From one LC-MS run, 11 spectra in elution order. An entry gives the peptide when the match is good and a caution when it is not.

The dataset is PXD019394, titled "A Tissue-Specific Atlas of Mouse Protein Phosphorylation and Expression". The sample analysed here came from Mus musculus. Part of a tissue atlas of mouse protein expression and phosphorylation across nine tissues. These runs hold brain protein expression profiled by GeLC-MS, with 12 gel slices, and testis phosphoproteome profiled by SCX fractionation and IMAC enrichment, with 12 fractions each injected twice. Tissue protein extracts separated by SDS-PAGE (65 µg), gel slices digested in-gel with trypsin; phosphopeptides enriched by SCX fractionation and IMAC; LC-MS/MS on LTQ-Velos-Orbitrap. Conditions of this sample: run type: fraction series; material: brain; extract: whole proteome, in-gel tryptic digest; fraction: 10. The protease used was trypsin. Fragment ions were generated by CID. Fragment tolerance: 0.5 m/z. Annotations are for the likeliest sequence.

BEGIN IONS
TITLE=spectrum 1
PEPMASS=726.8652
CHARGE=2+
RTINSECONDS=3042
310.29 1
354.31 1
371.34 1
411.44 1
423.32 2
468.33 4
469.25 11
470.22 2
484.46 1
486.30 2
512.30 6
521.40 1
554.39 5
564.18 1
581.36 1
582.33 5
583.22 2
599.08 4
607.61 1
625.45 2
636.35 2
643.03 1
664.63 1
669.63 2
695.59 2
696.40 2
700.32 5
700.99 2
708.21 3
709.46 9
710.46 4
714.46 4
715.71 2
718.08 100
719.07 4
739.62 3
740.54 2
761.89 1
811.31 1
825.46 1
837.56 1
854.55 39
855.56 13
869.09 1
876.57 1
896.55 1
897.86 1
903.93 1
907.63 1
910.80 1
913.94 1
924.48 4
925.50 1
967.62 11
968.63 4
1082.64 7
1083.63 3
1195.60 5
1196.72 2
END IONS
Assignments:
y4+	512.30
y6+ +NI	739.62
y7+ +N[+0.9840]	854.55
y8+ +I	967.62
y9+ +D	1082.64
y10+ +L	1195.60
b4+	486.30
b6+ +IN[+0.9840]	714.46
b4-H2O+	468.33
b4-NH3+	469.25
b5-NH3+	582.33
b8-NH3+	924.48
precursor-H2O++	718.08
b4-NH3+ isotope	470.22
b5-NH3+ isotope	583.22
y6+ isotope	740.54
y7+ isotope	855.56
b8-NH3+ isotope	925.50
y8+ isotope	968.63
y9+ isotope	1083.63
y10+ isotope	1196.72
Peptide candidates:
1. QELDIN[+0.9840]NITTYK 60%
2. QELDINN[+0.9840]ITTYK 40%
The peaks do not settle the modification site.
Taxon: Mus musculus

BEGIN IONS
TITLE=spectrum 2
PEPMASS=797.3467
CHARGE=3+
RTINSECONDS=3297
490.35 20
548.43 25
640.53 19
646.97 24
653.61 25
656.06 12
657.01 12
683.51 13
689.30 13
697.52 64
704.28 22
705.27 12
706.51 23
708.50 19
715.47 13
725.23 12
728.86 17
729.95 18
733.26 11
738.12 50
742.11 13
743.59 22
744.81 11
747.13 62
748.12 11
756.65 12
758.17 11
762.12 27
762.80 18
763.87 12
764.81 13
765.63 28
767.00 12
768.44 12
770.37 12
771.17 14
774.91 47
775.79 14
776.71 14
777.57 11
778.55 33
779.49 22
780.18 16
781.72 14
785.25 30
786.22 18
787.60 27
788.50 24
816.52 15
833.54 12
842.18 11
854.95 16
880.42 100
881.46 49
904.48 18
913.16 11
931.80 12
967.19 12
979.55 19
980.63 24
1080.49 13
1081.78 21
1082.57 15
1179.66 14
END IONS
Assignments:
y4+	548.43
y5+ +C[+57.0215]	708.50
y6+ +G	765.63
y7+ +N[+0.9840]	880.42
y8+ +V	979.55
y9+ +T	1080.49
y17++	1081.78
b5+	683.51
b10++	656.06
b11++ +T	706.51
b14++ +VN[+0.9840]G	842.18
b11-H2O++	697.52
b12-H2O++	747.13
y7+ isotope	881.46
Peptide candidates:
1. EVYQYM[+15.9949]HETITVN[+0.9840]GC[+57.0215]PEFR 98%
Chemical formula: C104H152N26O35S2 | Intensity explained: 34% | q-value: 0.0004 | Taxon: Mus musculus

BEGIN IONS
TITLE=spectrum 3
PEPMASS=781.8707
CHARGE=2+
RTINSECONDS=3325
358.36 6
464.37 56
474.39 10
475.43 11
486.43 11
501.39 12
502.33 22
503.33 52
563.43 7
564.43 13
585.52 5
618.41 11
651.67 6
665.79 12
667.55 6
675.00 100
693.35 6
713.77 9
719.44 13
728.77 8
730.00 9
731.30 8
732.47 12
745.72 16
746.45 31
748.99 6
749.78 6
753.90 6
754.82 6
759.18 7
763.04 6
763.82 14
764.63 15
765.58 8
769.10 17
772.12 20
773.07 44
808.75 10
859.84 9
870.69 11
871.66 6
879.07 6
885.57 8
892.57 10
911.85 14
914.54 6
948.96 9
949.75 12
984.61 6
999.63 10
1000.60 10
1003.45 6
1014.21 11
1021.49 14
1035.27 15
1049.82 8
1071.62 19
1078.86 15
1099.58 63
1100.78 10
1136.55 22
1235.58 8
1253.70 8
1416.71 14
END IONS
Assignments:
y4+	464.37
y5+ +V	563.43
y9+	999.63
y10+ +D[+21.9819]	1136.55
y11+ +V	1235.58
y11++	618.41
y12++ +L	675.00
y13++ +D	732.47
b5+	564.43
b6+ +E	693.35
b9+ +SGY	1000.60
b10+ +V	1099.58
b12+ +PG	1253.70
b13+ +Y	1416.71
precursor-H2O++	773.07
b10+ isotope	1100.78
Peptide candidates:
1. VDLVDESGYVPGYK and a sodium ion in place of a proton (+21.982 Da), position not fixed by the fragments 90%
Taxon: Mus musculus

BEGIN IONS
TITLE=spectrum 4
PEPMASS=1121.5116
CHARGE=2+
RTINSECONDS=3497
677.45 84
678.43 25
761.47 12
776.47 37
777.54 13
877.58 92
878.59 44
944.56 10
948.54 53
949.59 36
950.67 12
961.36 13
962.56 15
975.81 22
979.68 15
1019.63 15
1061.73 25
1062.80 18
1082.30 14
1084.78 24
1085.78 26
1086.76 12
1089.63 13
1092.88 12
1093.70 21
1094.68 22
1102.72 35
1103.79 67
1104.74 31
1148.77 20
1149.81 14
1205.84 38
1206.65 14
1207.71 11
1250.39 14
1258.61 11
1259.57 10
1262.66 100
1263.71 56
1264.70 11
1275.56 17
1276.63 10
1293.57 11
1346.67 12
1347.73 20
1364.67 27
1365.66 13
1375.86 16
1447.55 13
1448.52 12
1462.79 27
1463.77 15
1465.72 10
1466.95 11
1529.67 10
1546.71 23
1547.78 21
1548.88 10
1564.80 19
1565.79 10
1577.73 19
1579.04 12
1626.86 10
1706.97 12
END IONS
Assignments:
y5+	677.45
y6+ +V	776.47
y7+ +T	877.58
y8+ +A	948.54
y9+ +L	1061.73
y10+ +S	1148.77
y11+ +G	1205.84
y12+ +G	1262.66
y13+ +L	1375.86
y14+ +S	1462.79
y15+ +D	1577.73
y16+ +E	1706.97
y18++ +NE	975.81
b8+	979.68
b10+ +GG	1093.70
b12+ +SL	1293.57
b13+ +A	1364.67
b14+ +T	1465.72
b15+ +V	1564.80
b6-H2O+	761.47
b8-NH3+	962.56
b9-NH3+	1019.63
b12-H2O+	1275.56
b13-H2O+	1346.67
b13-NH3+	1347.73
b15-H2O+	1546.71
y5+ isotope	678.43
y6+ isotope	777.54
y7+ isotope	878.59
y8+ isotope	949.59
y9+ isotope	1062.80
y10+ isotope	1149.81
y11+ isotope	1206.65
y12+ isotope	1263.71
b13+ isotope	1365.66
y14+ isotope	1463.77
b15+ isotope	1565.79
Peptide candidates:
1. YQNEEDSLGGSLATVC[+57.0215]DINR at M+1 99%
Chemical formula: C91H145N27O37S | Intensity explained: 69% | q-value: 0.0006 | Taxon: Mus musculus

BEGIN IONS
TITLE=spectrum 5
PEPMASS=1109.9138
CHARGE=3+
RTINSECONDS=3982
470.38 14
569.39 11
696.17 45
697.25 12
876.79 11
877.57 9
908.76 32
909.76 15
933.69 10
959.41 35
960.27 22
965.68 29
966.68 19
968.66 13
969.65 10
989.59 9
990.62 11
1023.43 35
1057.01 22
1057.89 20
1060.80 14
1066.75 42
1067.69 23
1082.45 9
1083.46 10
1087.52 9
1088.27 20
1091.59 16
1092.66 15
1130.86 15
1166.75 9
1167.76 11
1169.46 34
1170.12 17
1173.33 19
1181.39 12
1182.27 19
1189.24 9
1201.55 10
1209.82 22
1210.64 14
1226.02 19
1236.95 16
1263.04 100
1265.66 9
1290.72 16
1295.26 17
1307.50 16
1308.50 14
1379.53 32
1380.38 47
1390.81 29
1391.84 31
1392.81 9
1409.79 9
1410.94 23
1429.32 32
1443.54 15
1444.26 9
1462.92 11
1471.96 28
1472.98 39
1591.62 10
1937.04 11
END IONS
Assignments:
y4+	470.38
y5+ +V	569.39
y8+ +PIE	908.76
y9+ +G	965.68
y10+ +T	1066.75
y13+ +PQ[+0.9840]V	1391.84
y14+ +A	1462.92
y18++	959.41
y19++ +K	1023.43
y20++ +E	1088.27
y21++ +Y	1169.46
b11+	990.62
b14+ +YEK	1410.94
b18++	933.69
b19+ +A	1937.04
b21++ +PQ[+0.9840]	1082.45
b23++ +VT	1182.27
b13-NH3+	1265.66
b23-H2O++	1173.33
y8+ isotope	909.76
y9+ isotope	966.68
y10+ isotope	1067.69
Peptide candidates:
1. GVN[+0.9840]IGGAGSYIYEKPQTEAPQ[+0.9840]VTGPIEVPVVR 55%
2. GVNIGGAGSYIYEKPQTEAPQ[+0.9840]VTGPIEVPVVR at M+1 5%
3. GVN[+0.9840]IGGAGSYIYEKPQTEAPQVTGPIEVPVVR at M+1 5%
The 1 Da shift has two readings: isotope or deamidation.

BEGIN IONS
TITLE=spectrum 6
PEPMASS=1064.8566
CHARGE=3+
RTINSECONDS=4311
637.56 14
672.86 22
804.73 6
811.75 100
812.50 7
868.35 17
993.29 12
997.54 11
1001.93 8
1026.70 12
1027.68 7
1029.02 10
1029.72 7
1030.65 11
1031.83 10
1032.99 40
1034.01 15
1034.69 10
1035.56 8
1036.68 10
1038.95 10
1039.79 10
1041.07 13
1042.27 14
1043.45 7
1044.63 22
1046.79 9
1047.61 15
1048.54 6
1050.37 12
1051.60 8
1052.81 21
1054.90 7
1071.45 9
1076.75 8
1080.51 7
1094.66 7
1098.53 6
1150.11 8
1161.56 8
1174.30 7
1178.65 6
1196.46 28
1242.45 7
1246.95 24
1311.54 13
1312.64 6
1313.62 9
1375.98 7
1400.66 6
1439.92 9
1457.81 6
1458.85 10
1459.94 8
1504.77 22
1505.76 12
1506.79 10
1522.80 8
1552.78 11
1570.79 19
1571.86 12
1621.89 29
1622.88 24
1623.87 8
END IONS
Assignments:
y5+	637.56
y12+	1313.62
y15++ +PPD	811.75
y16++ +L	868.35
y20++	1098.53
y26++	1375.98
y28++ +EE	1504.77
b10+	997.54
b14+	1457.81
b15+ +L	1570.79
b15+ isotope	1571.86
Peptide candidates:
1. SPEEGAETPVYLALLPPDAEGPHGQFVQ[+0.9840]DK 55%
2. SPEEGAETPVYLALLPPDAEGPHGQ[+0.9840]FVQDK 25%
The peaks do not settle the modification site.

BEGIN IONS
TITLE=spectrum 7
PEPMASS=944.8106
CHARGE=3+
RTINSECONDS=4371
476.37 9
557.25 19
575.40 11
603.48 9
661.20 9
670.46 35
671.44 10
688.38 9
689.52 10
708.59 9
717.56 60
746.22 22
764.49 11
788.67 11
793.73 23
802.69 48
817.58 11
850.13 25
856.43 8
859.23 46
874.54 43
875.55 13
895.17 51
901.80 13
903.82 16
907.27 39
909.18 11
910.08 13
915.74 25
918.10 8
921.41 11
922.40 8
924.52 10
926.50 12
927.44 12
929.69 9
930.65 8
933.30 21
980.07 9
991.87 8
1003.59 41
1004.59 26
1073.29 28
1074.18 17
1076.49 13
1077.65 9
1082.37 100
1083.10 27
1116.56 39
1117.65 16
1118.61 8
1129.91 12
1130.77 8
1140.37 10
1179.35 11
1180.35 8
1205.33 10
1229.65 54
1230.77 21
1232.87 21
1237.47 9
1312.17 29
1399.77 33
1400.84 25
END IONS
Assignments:
y4+	476.37
y5+ +V	575.40
y6+ +L	688.38
y7+ +E	817.58
y8+ +G	874.54
y9+ +E	1003.59
y10+ +L	1116.56
y11+ +L	1229.65
y13+ +GI	1399.77
y20+++	689.52
y21++ +P	1082.37
y23++ +WD	1232.87
y26+++ +PGT	907.27
b6+	670.46
b10+	1076.49
b14++	717.56
b15++ +G	746.22
b16++ +I	802.69
b17++ +L	859.23
b18++ +L	915.74
b19++ +E	980.07
b22++ +GEL	1129.91
b23++ +V	1179.35
y5-H2O+	557.25
b9-H2O+	921.41
b14-H2O++	708.59
b21++ or y21-H2O++	1073.29
b6+ isotope	671.44
y8+ isotope	875.55
b9-H2O+ isotope	922.40
y9+ isotope	1004.59
b10+ isotope	1077.65
y10+ isotope	1117.65
y11+ isotope	1230.77
y13+ isotope	1400.84
Peptide candidates:
1. LPGTWDPATHQGGN[+0.9840]GILLEGELVDVSR 80%
2. LPGTWDPATHQ[+0.9840]GGNGILLEGELVDVSR 10%
The peaks do not settle the modification site.
Taxon: Mus musculus

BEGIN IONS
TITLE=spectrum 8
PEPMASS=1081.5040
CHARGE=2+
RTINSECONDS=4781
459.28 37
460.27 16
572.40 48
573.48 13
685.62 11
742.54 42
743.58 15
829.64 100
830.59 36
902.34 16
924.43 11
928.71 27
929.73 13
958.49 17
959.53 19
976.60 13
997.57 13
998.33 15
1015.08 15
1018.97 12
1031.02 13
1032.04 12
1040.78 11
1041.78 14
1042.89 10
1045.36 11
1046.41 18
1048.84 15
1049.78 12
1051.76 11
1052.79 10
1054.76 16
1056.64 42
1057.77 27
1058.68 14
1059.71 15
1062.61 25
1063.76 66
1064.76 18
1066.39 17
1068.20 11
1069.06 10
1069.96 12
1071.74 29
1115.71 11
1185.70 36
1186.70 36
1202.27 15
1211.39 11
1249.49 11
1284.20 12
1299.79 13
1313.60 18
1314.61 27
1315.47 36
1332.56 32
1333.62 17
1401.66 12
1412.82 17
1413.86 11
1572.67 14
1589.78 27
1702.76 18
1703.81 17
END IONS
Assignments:
y4+	459.28
y5+ +I	572.40
y6+ +I	685.62
y7+ +G	742.54
y8+ +S	829.64
y9+ +V	928.71
y10+ +Q	1056.64
y11+ +E	1185.70
y13+ +NL	1412.82
b11+	1332.56
b14+ +SGI	1589.78
b15+ +I	1702.76
b11-H2O+	1314.61
b12-H2O+	1401.66
b14-NH3+	1572.67
y4+ isotope	460.27
y5+ isotope	573.48
y7+ isotope	743.58
y8+ isotope	830.59
y9+ isotope	929.73
y10+ isotope	1057.77
b11+ isotope	1333.62
y13+ isotope	1413.86
b15+ isotope	1703.81
Peptide candidates:
1. EN[+0.9840]EMDENLEQVSGIIGNLR at M+1 45%
2. ENEMDENLEQ[+0.9840]VSGIIGNLR at M+1 35%
Taxon: Mus musculus

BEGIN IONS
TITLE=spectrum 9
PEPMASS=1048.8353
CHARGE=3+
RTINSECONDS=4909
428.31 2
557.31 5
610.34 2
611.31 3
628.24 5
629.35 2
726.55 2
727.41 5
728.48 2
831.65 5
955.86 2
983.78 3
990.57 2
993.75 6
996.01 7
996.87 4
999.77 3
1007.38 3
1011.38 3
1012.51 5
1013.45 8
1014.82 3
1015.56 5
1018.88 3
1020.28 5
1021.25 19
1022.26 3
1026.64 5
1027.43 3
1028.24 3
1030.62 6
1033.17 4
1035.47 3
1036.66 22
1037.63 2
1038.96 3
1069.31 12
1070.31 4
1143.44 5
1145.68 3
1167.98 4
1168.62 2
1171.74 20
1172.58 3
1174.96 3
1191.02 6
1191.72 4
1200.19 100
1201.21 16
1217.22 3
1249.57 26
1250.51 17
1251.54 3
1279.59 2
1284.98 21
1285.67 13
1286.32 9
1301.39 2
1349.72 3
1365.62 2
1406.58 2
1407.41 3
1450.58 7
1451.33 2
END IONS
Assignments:
y13++	831.65
y16++ +SQ[+0.9840]I	996.01
y17++ +F	1069.31
y19++ +GF	1171.74
y20++ +G	1200.19
y21++ +V	1249.57
y22++ +A	1284.98
y23++ +E	1349.72
b6-NH3+	628.24
b19-H2O++ or y8-NH3+	1036.66
b6-NH3+ isotope	629.35
Peptide candidates:
1. QDSNEAVGGFFSQ[+0.9840]IGQLYM[+15.9949]VHHLWAYK at M+2 40%
2. QDSNEAVGGFFSQIGQ[+0.9840]LYM[+15.9949]VHHLWAYK at M+2 40%

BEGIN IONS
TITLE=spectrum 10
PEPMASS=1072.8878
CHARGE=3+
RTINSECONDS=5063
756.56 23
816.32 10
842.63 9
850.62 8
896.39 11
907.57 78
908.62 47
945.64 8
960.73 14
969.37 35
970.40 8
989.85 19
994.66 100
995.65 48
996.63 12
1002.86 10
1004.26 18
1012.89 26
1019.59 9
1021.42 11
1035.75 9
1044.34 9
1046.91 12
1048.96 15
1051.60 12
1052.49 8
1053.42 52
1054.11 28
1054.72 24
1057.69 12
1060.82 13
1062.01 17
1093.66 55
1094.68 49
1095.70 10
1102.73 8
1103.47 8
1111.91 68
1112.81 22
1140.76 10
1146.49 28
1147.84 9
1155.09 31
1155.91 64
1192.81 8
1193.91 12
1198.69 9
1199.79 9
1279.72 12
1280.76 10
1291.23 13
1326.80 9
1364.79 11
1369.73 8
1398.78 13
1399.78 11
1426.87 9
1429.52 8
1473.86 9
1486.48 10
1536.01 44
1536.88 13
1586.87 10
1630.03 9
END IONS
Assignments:
y8+	907.57
y9+ +S	994.66
y10+ +V	1093.66
y11+ +V	1192.81
y12+ +S	1279.72
y13+ +F	1426.87
y14+ +C[+57.0215]	1586.87
y26++	1473.86
b14+	1630.03
b16++ +C[+57.0215]F	969.37
b17++ +S	1012.89
b18++ +V	1062.01
b19++ +V	1111.91
b20++ +S	1155.09
b18-H2O++	1053.42
b19-H2O++	1102.73
y8+ isotope	908.62
y9+ isotope	995.65
y12+ isotope	1280.76
Peptide candidates:
1. LRPLSYPQTDVFLVC[+57.0215]FSVVSPSSFENVK at M+1 75%
2. LRPLSYPQ[+0.9840]TDVFLVC[+57.0215]FSVVSPSSFENVK 10%
The 1 Da shift has two readings: isotope or deamidation.
Taxon: Mus musculus

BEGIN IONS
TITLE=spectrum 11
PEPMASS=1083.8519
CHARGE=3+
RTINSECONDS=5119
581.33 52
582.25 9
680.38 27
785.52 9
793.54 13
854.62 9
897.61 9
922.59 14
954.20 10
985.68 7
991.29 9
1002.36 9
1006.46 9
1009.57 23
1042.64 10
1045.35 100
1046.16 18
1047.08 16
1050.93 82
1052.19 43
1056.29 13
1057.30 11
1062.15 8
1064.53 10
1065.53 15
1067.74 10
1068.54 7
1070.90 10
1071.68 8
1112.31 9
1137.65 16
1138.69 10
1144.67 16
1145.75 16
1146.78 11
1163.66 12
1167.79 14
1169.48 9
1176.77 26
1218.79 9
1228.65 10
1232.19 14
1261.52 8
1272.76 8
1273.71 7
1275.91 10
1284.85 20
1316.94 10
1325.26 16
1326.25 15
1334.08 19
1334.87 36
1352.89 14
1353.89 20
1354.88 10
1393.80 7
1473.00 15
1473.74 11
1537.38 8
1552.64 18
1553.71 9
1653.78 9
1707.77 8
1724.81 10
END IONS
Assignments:
y4+	581.33
y5+ +V	680.38
y6+ +L	793.54
y7+ +E	922.59
y8+ +S	1009.57
y9+ +Q	1137.65
y19++	1167.79
y20++ +E	1232.19
b7+	785.52
b13+	1552.64
b14+ +T	1653.78
b15+ +A	1724.81
b18++ +C[+57.0215]LL	1056.29
b20++ +QS	1163.66
b22++ +EL	1284.85
b23++ +V	1334.08
b25++ +NY	1473.00
b26++ +E	1537.38
y21-H2O++	1272.76
b15-NH3+	1707.77
b23-H2O++	1325.26
y4+ isotope	582.25
y9+ isotope	1138.69
b13+ isotope	1553.71
Peptide candidates:
1. LVENTEVEC[+57.0215]YDSLTAC[+57.0215]LLQSELVNYER at M+2 98%
Chemical formula: C138H219N35O51S2 | Intensity explained: 36% | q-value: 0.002 | Taxon: Mus musculus